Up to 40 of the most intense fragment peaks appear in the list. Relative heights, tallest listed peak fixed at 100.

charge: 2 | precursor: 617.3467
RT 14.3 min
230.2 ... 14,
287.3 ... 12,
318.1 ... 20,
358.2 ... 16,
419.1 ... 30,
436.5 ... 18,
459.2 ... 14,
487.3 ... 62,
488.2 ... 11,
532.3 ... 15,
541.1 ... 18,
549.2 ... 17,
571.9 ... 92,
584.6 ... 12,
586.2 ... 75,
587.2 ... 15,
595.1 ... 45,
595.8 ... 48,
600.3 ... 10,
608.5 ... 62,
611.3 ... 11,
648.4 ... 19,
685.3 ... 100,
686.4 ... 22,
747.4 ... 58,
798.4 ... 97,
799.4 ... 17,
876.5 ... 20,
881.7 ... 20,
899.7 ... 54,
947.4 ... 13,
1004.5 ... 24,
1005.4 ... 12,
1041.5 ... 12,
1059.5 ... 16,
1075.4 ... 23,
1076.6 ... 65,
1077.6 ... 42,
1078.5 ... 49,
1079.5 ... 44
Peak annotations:
mz,ion
549.2,y4+
648.4,y5+ +V
747.4,y6+ +V
876.5,y7+ +E
947.4,y8+ +A
287.3,b1+ +(tmt)-G
358.2,b2+ +A
487.3,b3+ +E
586.2,b4+ +V
685.3,b5+ +V
798.4,b6+ +L
899.7,b7+ +T
1059.5,b8+ +C(cam)
318.1,y2-NH3+
419.1,y3-NH3+
532.3,y4-NH3+
1041.5,b8-H2O+
459.2,a3+
608.5,p-H2O++
488.2,b3+ M+1
587.2,b4+ M+1
686.4,b5+ M+1
799.4,b6+ M+1
Call: (tmt)-GAEVVLTC(cam)R
Probability correct: 99%
Runners-up: -
Elemental formula: C49[13C]4H93N14[15N]O16S | Monoisotopic mass: 1232.6750 Da | Bond coverage: 8 of 8 | Source protein: Obscurin-like protein 1 (OBSL1, O75147) | Species: Homo sapiens

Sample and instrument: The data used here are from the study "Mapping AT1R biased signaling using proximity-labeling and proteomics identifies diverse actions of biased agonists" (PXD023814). The biological material was derived from Homo sapiens. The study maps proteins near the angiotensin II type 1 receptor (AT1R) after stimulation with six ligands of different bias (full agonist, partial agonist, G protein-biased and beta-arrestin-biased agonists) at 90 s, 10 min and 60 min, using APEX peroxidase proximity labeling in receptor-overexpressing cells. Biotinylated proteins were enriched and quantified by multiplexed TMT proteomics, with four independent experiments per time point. Sample details: material: cells (streptavidin-enriched proximity-labeled proteins); genotype: doxycycline-inducible AT1R-APEX overexpression; extract: biotin-streptavidin enrichment; method: TMT multiplexed labeling, Orbitrap. Protease for the digest: trypsin. For these spectra the fragmentation method was CID. Fragment masses are of low resolution, good to about 0.5 m/z.